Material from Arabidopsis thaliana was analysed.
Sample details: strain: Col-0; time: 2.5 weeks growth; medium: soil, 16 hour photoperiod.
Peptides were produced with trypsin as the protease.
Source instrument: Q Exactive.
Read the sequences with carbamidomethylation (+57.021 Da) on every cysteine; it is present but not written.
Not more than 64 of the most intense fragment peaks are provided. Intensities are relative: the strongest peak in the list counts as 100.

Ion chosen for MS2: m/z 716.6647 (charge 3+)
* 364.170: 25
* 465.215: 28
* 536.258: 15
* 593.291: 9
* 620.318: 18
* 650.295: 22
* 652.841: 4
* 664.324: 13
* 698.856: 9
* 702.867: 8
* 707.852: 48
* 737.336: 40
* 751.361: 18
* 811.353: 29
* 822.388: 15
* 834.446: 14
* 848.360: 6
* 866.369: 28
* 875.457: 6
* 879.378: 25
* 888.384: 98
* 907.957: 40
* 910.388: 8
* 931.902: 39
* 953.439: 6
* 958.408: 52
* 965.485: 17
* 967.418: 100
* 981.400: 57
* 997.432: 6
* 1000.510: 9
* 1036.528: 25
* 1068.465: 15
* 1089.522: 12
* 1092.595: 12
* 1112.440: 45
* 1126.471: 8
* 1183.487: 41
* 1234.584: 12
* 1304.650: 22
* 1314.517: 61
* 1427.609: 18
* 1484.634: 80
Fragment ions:
364.17	y3
465.22	y4
536.26	y5
650.30	y6
737.34	y7
866.37	y8
981.40	y9
1112.44	y10
1183.49	y11
1314.52	y12
1427.61	y13
1484.63	y14
811.35	y15++
888.38	y17++
931.90	y18++
967.42	y19++
834.45	b9
965.49	b10
1036.53	b11
848.36	y8-H2O
879.38	y17-H2O++
958.41	y19-H2O++
593.29	internal PGHGIM
Candidates, best first:
* TIASPGHGIMAMDESNATCGK | 90%
Formula: C86H142N26O32S3 | Monoisotopic mass: 2146.9446 Da | Precursor mass error: +12.9 ppm | Explained intensity: 75% | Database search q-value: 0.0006 | Stretches of unproven order: T1-I2, P5-G6, C19-K21